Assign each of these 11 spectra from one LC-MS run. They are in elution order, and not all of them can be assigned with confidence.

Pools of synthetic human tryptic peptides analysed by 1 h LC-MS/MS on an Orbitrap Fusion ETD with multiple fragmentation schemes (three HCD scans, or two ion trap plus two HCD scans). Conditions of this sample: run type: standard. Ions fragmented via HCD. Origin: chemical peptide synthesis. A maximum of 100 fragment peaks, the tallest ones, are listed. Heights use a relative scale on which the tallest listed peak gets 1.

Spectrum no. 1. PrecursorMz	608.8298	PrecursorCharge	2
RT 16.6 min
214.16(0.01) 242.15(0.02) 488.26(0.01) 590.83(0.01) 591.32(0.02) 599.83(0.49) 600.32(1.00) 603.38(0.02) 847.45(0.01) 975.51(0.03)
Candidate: QLQEDLQSKK, 90%
Observed mass: 1215.645 Da
Peak annotations: 603.38: y5+; 847.45: y7+; 975.51: y8+; 488.26: y8++; 242.15: b2+; 214.16: a2+; 599.83: parent-H2O++; 600.32: parent-NH3++

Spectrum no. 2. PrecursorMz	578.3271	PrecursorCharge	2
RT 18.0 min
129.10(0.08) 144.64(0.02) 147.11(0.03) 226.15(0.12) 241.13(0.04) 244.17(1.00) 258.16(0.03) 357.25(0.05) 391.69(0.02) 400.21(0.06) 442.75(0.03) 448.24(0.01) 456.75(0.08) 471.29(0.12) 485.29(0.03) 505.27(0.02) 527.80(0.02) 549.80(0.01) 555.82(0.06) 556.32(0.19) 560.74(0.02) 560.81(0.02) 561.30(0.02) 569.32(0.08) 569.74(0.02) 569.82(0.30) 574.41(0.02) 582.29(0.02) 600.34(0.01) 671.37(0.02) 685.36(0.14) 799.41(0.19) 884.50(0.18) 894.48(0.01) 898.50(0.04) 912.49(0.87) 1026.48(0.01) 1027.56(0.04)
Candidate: TRVQAENLPK, 99%
Observed mass: 1154.640 Da
Peak annotations: 147.11: y1+; 244.17: y2+; 357.25: y3+; 471.29: y4+; 600.34: y5+; 671.37: y6+; 898.50: y8+; 527.80: y9++; 258.16: b2+; 485.29: b4+; 556.32: b5+; 685.36: b6+; 799.41: b7+; 400.21: b7++; 912.49: b8+; 456.75: b8++; 505.27: b9++; 129.10: y1-H2O+; 226.15: y2-H2O+; 241.13: b2-NH3+; 391.69: b7-NH3++; 894.48: b8-H2O+; 448.24: b8-NH3++; 884.50: a8+; 569.32: parent-H2O++; 569.82: parent-NH3++

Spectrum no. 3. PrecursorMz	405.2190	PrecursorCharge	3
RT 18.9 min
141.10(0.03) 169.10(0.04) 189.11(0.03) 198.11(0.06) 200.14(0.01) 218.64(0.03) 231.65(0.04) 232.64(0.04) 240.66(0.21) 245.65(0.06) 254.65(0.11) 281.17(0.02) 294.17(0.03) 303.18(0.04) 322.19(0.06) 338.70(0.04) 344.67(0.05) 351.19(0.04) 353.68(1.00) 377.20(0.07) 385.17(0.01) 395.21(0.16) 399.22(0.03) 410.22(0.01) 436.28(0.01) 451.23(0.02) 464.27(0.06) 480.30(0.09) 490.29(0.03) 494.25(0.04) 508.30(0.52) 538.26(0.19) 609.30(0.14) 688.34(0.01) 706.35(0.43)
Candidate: RHTLPASEFR, 99%
Observed mass: 1212.635 Da
Peak annotations: 322.19: y2+; 451.23: y3+; 538.26: y4+; 609.30: y5+; 706.35: y6+; 353.68: y6++; 410.22: y7++; 294.17: b2+; 395.21: b3+; 198.11: b3++; 508.30: b4+; 254.65: b4++; 303.18: b5++; 338.70: b6++; 688.34: y6-H2O+; 344.67: y6-H2O++; 377.20: b3-H2O+; 189.11: b3-H2O++; 490.29: b4-H2O+; 245.65: b4-H2O++; 480.30: a4+; 399.22: parent-H2O+++; 141.10: PA-CO internal; 169.10: PA internal; 385.17: PASE internal

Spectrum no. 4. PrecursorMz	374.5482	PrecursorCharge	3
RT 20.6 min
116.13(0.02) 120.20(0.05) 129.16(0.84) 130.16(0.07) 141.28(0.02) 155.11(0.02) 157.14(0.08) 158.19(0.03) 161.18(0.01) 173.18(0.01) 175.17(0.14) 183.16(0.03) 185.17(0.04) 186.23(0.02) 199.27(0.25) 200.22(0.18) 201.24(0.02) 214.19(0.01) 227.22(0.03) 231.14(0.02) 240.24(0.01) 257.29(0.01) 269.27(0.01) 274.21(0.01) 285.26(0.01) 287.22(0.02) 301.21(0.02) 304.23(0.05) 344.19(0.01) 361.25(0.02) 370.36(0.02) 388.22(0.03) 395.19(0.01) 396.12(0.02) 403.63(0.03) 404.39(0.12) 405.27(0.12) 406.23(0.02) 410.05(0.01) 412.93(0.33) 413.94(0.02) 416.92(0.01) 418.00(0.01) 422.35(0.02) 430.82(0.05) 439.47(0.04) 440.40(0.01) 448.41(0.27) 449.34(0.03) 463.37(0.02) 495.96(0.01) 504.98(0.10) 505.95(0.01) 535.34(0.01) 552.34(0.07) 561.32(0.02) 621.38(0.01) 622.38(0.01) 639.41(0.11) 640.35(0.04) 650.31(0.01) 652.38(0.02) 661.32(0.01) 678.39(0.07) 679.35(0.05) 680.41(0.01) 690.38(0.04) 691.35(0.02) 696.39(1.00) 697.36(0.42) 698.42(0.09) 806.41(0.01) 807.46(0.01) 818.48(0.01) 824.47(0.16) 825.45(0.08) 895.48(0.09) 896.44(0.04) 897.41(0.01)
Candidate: IIAKGSFTER, 60%
Observed mass: 1120.623 Da
Peak annotations: 895.48: y8+; 818.48: b8+; 806.41: y7-H2O+

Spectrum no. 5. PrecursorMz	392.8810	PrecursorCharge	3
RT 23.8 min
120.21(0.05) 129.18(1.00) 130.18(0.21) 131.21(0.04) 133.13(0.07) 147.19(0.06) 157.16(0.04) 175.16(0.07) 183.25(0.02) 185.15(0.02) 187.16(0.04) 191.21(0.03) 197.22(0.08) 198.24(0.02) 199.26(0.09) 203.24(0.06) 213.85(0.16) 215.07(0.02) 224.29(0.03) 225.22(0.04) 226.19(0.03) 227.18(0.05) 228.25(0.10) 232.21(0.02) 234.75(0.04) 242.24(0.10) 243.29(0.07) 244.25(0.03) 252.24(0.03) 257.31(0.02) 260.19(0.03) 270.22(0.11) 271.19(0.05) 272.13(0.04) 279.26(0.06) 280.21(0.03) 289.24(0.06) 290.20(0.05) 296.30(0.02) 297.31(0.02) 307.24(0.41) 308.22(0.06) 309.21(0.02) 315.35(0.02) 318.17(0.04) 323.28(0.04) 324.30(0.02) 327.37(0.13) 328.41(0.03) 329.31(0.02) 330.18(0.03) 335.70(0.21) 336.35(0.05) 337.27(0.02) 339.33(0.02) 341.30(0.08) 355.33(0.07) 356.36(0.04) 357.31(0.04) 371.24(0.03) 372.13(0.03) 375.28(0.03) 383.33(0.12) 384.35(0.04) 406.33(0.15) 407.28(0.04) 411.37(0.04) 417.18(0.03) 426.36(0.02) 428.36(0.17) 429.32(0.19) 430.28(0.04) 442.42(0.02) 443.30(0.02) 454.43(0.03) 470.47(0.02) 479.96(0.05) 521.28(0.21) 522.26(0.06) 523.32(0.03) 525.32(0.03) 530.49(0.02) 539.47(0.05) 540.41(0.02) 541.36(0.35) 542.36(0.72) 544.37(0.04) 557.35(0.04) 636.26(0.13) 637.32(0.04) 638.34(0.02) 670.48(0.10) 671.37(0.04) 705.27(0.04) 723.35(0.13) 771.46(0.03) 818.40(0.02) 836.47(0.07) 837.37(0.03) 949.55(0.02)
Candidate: VKIISDDVC(+57.02)K, 60%
Observed mass: 1175.621 Da
Peak annotations: 636.26: y5+; 271.19: b5++; 705.27: y6-H2O+

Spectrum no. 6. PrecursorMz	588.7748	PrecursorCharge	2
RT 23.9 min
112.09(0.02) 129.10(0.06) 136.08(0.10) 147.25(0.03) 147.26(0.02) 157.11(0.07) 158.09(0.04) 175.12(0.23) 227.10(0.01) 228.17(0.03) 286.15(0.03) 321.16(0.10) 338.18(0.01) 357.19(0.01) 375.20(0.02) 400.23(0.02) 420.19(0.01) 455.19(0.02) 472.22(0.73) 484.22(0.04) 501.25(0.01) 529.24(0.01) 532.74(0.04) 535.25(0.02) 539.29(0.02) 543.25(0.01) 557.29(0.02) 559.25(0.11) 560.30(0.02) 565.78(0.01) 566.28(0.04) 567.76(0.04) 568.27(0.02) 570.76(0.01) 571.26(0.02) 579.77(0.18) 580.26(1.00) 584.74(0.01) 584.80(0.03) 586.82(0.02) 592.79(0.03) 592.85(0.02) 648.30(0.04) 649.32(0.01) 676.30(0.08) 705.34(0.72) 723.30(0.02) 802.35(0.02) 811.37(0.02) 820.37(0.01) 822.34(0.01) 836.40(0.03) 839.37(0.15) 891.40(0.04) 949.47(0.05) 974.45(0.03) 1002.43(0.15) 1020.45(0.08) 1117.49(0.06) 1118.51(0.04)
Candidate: READGFYYR, 99%
Observed mass: 1175.535 Da
Peak annotations: 175.12: y1+; 338.18: y2+; 501.25: y3+; 705.34: y5+; 820.37: y6+; 891.40: y7+; 1020.45: y8+; 286.15: b2+; 357.19: b3+; 472.22: b4+; 529.24: b5+; 676.30: b6+; 839.37: b7+; 420.19: b7++; 1002.43: b8+; 157.11: y1-H2O+; 158.09: y1-NH3+; 321.16: y2-NH3+; 484.22: y3-NH3+; 802.35: y6-H2O+; 455.19: b4-NH3+; 822.34: b7-NH3+; 811.37: a7+; 579.77: parent-H2O++; 580.26: parent-NH3++; 112.09: imm(R-NH3); 136.08: imm(Y)

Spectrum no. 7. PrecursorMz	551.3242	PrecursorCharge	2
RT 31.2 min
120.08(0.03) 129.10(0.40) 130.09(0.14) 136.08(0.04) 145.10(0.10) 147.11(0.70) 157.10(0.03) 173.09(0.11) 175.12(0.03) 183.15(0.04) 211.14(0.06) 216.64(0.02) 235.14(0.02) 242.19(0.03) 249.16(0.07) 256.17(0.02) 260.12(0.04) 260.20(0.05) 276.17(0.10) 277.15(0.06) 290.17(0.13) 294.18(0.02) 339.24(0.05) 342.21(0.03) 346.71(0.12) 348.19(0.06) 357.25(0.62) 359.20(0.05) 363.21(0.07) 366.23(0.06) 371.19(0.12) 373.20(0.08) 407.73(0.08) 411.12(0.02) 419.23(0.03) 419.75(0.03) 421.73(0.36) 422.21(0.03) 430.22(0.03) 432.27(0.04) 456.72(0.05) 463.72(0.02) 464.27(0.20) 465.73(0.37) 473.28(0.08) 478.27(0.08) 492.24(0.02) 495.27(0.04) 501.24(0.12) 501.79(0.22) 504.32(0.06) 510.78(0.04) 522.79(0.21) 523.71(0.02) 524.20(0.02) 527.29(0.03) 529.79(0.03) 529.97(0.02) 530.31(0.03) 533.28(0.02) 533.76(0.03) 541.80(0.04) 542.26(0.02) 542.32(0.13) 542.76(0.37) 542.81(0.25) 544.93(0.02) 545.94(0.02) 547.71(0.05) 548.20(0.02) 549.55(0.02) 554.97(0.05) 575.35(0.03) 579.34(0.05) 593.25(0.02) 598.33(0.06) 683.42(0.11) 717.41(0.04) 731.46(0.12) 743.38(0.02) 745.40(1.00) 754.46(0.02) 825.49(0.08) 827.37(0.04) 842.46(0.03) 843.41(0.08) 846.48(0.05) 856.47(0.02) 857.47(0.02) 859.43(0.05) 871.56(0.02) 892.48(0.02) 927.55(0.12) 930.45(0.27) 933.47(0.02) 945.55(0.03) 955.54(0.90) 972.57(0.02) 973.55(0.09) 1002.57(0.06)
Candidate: VGVDRAFPLK, 99%
Observed mass: 1100.634 Da
Peak annotations: 147.11: y1+; 260.20: y2+; 357.25: y3+; 504.32: y4+; 575.35: y5+; 731.46: y6+; 366.23: y6++; 846.48: y7+; 945.55: y8+; 473.28: y8++; 1002.57: y9+; 501.79: y9++; 157.10: b2+; 256.17: b3+; 371.19: b4+; 527.29: b5+; 598.33: b6+; 745.40: b7+; 373.20: b7++; 421.73: b8++; 955.54: b9+; 478.27: b9++; 130.09: y1-NH3+; 242.19: y2-H2O+; 339.24: y3-H2O+; 927.55: y8-H2O+; 464.27: y8-H2O++; 129.10: a2+; 717.41: a7+; 542.32: parent-H2O++; 542.81: parent-NH3++; 183.15: PL-CO internal; 211.14: PL internal; 120.08: imm(F)

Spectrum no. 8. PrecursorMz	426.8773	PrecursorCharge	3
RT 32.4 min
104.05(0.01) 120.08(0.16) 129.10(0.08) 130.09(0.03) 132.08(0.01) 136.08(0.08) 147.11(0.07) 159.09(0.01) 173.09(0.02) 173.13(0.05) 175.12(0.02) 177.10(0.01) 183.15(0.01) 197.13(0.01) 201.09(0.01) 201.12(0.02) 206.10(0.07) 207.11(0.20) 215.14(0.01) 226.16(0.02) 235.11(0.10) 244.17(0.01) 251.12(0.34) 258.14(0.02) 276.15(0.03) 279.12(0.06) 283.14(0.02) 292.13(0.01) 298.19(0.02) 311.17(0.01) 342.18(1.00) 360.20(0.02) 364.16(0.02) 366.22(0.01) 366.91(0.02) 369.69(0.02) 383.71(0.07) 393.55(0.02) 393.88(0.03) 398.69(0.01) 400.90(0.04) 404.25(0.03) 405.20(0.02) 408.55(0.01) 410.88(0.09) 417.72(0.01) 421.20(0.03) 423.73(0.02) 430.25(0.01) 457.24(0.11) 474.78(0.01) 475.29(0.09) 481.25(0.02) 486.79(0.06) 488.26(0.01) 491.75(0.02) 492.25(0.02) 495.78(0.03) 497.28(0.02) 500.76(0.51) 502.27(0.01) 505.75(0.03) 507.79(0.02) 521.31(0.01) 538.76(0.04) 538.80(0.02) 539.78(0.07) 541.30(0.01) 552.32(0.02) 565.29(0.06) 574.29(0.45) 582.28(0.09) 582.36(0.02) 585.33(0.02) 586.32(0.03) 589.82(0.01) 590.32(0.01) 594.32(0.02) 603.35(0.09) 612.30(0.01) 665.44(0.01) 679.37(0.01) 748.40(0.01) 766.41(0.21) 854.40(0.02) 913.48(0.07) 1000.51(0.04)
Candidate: MFSFYQAKEK, 99%
Observed mass: 1277.610 Da
Peak annotations: 147.11: y1+; 276.15: y2+; 404.25: y3+; 475.29: y4+; 603.35: y5+; 766.41: y6+; 383.71: y6++; 913.48: y7+; 457.24: y7++; 1000.51: y8+; 500.76: y8++; 574.29: y9++; 279.12: b2+; 129.10: y1-H2O+; 130.09: y1-NH3+; 258.14: y2-H2O+; 585.33: y5-H2O+; 586.32: y5-NH3+; 748.40: y6-H2O+; 491.75: y8-H2O++; 565.29: y9-H2O++; 251.12: a2+; 421.20: parent-NH3+++; 207.11: FS-CO internal; 235.11: FS internal; 292.13: YQ internal; 104.05: imm(M); 120.08: imm(F); 136.08: imm(Y)

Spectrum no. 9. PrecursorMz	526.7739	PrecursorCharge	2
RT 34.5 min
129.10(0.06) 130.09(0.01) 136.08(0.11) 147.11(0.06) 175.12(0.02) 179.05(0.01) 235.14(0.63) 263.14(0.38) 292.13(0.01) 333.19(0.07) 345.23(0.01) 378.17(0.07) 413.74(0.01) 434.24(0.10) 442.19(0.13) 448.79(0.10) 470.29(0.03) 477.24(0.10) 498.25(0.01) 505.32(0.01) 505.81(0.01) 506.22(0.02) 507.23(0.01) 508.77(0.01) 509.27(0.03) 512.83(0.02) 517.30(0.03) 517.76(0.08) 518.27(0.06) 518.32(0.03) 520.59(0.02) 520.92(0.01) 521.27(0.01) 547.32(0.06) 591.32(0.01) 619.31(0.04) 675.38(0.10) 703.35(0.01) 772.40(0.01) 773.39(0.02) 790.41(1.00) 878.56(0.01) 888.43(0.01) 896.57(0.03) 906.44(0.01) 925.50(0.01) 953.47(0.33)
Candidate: VYDQLTWK, 99%
Observed mass: 1051.533 Da
Peak annotations: 147.11: y1+; 333.19: y2+; 434.24: y3+; 547.32: y4+; 675.38: y5+; 790.41: y6+; 953.47: y7+; 477.24: y7++; 263.14: b2+; 378.17: b3+; 506.22: b4+; 619.31: b5+; 906.44: b7+; 129.10: y1-H2O+; 130.09: y1-NH3+; 772.40: y6-H2O+; 773.39: y6-NH3+; 888.43: b7-H2O+; 235.14: a2+; 591.32: a5+; 518.27: parent-NH3++; 136.08: imm(Y)

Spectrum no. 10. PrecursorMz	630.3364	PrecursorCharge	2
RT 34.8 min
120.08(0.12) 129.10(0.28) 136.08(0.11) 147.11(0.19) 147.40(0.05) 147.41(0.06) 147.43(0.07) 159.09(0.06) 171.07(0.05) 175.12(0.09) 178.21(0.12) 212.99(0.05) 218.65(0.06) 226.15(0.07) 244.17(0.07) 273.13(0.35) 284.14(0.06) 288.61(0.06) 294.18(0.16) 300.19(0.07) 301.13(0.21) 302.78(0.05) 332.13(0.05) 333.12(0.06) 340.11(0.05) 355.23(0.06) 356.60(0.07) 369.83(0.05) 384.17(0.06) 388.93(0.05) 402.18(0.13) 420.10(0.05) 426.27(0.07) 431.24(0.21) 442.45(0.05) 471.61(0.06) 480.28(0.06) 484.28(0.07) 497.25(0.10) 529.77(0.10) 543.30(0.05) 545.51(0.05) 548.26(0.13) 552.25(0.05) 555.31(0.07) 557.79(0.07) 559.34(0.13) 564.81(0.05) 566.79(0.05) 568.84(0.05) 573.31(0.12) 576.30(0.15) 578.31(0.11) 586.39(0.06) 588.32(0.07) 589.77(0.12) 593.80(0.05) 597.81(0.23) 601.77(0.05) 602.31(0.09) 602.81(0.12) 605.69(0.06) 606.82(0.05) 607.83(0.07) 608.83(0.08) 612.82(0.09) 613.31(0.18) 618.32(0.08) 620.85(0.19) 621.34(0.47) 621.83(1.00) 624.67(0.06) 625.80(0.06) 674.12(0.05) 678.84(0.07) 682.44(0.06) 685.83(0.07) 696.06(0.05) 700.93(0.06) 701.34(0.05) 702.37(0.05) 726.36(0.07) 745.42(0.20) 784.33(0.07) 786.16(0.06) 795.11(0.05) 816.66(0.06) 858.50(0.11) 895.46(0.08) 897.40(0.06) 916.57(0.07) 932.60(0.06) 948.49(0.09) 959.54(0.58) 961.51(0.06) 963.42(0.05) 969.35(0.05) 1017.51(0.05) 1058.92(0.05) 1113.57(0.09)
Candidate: NWTLWKHFK, 99%
Observed mass: 1258.658 Da
Peak annotations: 147.11: y1+; 294.18: y2+; 431.24: y3+; 559.34: y4+; 745.42: y5+; 858.50: y6+; 959.54: y7+; 480.28: y7++; 573.31: y8++; 301.13: b2+; 402.18: b3+; 701.34: b5+; 1113.57: b8+; 129.10: y1-H2O+; 564.81: y8-NH3++; 384.17: b3-H2O+; 497.25: b4-H2O+; 948.49: b7-H2O+; 273.13: a2+; 621.34: parent-H2O++; 621.83: parent-NH3++; 120.08: imm(F); 159.09: imm(W)

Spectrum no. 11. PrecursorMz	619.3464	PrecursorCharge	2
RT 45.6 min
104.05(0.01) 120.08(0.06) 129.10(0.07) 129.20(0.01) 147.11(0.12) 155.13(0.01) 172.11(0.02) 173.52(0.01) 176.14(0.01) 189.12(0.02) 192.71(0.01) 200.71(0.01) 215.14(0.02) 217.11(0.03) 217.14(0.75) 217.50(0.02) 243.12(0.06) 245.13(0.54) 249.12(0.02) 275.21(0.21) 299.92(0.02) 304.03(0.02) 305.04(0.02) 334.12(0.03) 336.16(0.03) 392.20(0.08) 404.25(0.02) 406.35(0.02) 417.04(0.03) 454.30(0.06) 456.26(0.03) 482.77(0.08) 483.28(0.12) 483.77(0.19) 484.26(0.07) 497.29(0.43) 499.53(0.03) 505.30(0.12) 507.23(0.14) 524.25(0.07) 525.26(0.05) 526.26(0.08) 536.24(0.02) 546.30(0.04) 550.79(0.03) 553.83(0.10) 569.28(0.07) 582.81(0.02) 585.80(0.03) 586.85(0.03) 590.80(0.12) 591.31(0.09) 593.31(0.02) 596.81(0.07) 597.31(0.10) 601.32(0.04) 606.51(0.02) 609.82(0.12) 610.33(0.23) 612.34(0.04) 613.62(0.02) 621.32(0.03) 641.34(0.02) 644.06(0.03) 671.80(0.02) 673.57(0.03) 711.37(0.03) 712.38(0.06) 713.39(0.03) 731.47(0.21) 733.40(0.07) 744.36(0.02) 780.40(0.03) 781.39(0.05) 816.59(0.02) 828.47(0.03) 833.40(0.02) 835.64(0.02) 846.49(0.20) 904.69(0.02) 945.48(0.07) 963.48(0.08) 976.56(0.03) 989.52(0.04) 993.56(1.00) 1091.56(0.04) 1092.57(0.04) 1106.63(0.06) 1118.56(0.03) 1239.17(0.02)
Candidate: MIFDLLTEKK, 99%
Observed mass: 1236.678 Da
Peak annotations: 147.11: y1+; 275.21: y2+; 404.25: y3+; 505.30: y4+; 731.47: y6+; 846.49: y7+; 993.56: y8+; 497.29: y8++; 1106.63: y9+; 553.83: y9++; 245.13: b2+; 392.20: b3+; 507.23: b4+; 733.40: b6+; 963.48: b8+; 1091.56: b9+; 546.30: b9++; 129.10: y1-H2O+; 828.47: y7-H2O+; 945.48: b8-H2O+; 217.14: a2+; 610.33: parent-H2O++; 215.14: LT internal; 104.05: imm(M); 120.08: imm(F); 1092.57: b9+ isotope